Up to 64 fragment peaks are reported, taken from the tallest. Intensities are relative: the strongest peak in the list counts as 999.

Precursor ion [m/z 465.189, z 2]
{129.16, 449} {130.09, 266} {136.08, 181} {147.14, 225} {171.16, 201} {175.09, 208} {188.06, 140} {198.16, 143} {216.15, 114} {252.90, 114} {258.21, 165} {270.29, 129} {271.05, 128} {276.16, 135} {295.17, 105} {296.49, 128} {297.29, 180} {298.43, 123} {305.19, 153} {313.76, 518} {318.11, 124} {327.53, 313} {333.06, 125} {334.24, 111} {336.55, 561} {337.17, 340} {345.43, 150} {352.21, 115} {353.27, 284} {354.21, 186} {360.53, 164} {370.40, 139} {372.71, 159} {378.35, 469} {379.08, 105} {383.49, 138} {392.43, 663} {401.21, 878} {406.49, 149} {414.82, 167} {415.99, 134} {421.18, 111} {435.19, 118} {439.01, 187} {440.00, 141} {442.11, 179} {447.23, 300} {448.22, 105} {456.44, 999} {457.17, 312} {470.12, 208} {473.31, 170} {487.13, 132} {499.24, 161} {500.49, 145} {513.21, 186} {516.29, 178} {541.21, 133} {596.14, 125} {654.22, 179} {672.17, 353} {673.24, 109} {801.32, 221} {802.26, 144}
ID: EQRDSS[Phospho]K 0.40 or EQRDS[Phospho]SK 0.15
Measured neutral mass: 928.363 Da
Ion assignments under the best match:
147.14 → y1 +K
401.21 → y3 +SS[Phospho]
516.29 → y4 +D
672.17 → y5 +R
336.55 → y5^2+
258.21 → b2 +EQ
392.43 → b6^2+
129.16 → y1-H2O
216.15 → y2-H3PO4
456.44 → precursor-H2O^2+
457.17 → precursor-NH3^2+
673.24 → y5 iso1

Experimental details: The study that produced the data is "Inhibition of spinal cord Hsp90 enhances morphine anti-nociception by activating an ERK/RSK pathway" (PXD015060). The specimen is from Mus musculus. The data come from Orbitrap Fusion Lumos. Fragment m/z values are accurate only to about 0.5.